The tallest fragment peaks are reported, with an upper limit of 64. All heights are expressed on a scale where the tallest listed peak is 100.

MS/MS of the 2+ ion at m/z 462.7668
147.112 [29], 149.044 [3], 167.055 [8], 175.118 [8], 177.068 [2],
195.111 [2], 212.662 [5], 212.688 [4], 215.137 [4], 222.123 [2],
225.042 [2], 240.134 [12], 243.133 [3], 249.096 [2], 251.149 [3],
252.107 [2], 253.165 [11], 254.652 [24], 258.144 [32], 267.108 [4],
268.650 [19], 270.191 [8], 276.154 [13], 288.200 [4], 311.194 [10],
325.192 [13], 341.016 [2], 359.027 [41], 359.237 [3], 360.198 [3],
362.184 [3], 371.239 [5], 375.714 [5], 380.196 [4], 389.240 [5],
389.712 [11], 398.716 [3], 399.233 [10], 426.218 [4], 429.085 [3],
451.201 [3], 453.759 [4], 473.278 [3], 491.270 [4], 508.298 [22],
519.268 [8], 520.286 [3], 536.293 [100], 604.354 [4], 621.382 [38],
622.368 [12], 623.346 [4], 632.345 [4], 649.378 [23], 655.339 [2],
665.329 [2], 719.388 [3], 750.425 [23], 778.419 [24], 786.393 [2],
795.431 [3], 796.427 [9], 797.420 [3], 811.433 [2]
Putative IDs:
  IREHLEK [80%]
  LREHIEK [20%]
Leucine and isoleucine cannot be told apart here.
Explained peaks under the best match:
147.112: y1
276.154: y2
389.240: y3
655.339: y5
811.433: y6
270.191: b2
399.233: b3
536.293: b4
268.650: b4^2
649.378: b5
325.192: b5^2
778.419: b6
389.712: b6^2
258.144: y2-H2O
253.165: b2-NH3
519.268: b4-NH3
632.345: b5-NH3
371.239: a3
508.298: a4
621.382: a5
750.425: a6
453.759: parent-H2O^2
215.137: internal-LE-CO
243.133: internal-LE
249.096: internal-EH-H2O
251.149: internal-HL
267.108: internal-EH

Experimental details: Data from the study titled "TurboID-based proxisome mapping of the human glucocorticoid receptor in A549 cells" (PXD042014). Material from Homo sapiens was analysed. Doxycycline-induced TurboID-GR A549 cells biotin-labelled 2 h with ligand; RIPA lysis, streptavidin sepharose pull-down, on-bead trypsin digestion, C18 cleanup; nanoLC (Aurora C18, 90 min) Q Exactive HF, DDA top-12, label-free. Sample details: strain: A549; material: cells; extract: streptavidin pull-down of biotinylated proteins. The digesting enzyme was trypsin. The mass spectrometer used was Q Exactive HF, with HCD as the fragmentation method.